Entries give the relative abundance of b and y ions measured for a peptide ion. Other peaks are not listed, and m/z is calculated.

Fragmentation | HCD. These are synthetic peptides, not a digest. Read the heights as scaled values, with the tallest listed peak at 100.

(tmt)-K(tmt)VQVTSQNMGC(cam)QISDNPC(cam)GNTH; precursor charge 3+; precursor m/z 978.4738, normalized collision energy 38
129.066 2 y2(2+)
156.077 58 y1
257.124 20 y2
294.218 7 b1(2+)
343.752 11 b2(2+)
371.167 7 y3
407.781 60 b3(2+)
428.189 26 y4
457.315 34 b4(2+)
507.839 43 b5(2+)
551.355 30 b6(2+)
587.428 31 b1
588.219 12 y5
615.385 56 b7(2+)
672.406 100 b8(2+)
685.272 63 y6
686.497 20 b2
737.926 24 b9(2+)
766.437 26 b10(2+)
799.315 15 y7
814.555 32 b3
846.452 22 b11(2+)
910.482 14 b12(2+)
913.624 23 b4
914.342 5 y8
967.024 3 b13(2+)
1001.374 18 y9
1014.671 17 b5
1068.053 3 b15(2+)
1101.703 8 b6
1114.458 5 y10
1125.075 3 b16(2+)
1229.762 10 b7
1343.805 10 b8
1474.845 3 b9
1531.867 3 b10

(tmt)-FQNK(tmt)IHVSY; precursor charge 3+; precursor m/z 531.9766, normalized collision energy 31
182.081 3 y1
269.113 6 y2
368.182 1 y3
377.239 1 b1
488.803 37 b4(2+)
505.241 3 y4
505.297 3 b2
545.345 100 b5(2+)
613.874 42 b6(2+)
619.340 1 b3
663.408 3 b7(2+)

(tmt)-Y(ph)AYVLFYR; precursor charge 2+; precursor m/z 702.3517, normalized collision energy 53
175.119 72 y1
338.182 15 y2
473.200 76 b1
485.251 8 y3
544.237 100 b2
598.335 6 y4
697.403 2 y5
707.300 76 b3
806.369 15 b4
860.466 2 y6
931.504 2 y7

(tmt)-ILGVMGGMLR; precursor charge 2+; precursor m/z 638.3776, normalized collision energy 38
175.119 77 y1
343.254 91 b1
419.243 6 y3
456.338 42 b2
513.360 31 b3
533.286 9 y5
612.428 48 b4
664.327 20 y6
743.469 19 b5
763.395 12 y7
800.490 10 b6
820.417 57 y8
857.512 62 b7
933.501 100 y9
988.552 35 b8
1101.636 13 b9

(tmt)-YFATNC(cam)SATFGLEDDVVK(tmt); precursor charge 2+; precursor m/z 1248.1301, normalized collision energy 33
376.276 100 y1
393.234 49 b1
475.344 38 y2
540.302 45 b2
574.413 58 y3
611.339 48 b3
689.440 51 y4
712.387 31 b4
804.466 18 y5
826.430 21 b5
933.509 12 y6
986.460 20 b6
1046.593 6 y7
1073.492 16 b7
1103.615 39 y8
1144.529 25 b8
1245.577 22 b9
1250.683 20 y9
1351.731 24 y10
1392.646 13 b10
1422.768 9 y11
1449.667 9 b11
1509.800 12 y12
1562.751 6 b12
1783.873 9 y14

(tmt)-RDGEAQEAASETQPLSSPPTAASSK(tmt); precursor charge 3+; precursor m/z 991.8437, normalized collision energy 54
193.639 3 b1(2+)
251.153 11 b2(2+)
279.664 4 b3(2+)
344.185 35 b4(2+)
376.276 50 y1
379.703 16 b5(2+)
386.271 38 b1
443.733 64 b6(2+)
463.308 43 y2
501.298 22 b2
508.254 100 b7(2+)
543.773 44 b8(2+)
550.340 56 y3
558.320 11 b3
579.291 14 b9(2+)
621.377 40 y4
622.807 3 b10(2+)
687.362 52 b4
692.414 28 y5
758.399 43 b5
793.462 17 y6
886.458 25 b6
890.514 15 y7
1015.501 32 b7
1042.508 4 b18(2+)
1086.538 9 b8
1157.575 4 b9
1373.649 4 b11
1474.697 3 b12

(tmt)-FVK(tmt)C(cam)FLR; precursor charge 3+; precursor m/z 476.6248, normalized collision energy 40
175.119 100 y1
288.203 7 y2
377.239 32 b1
417.286 80 b3(2+)
435.271 8 y3
476.307 21 b2
476.784 9 y5(2+)
497.301 61 b4(2+)
526.318 14 y6(2+)
570.836 25 b5(2+)
595.302 11 y4
952.560 4 y5
993.596 1 b4
1051.628 3 y6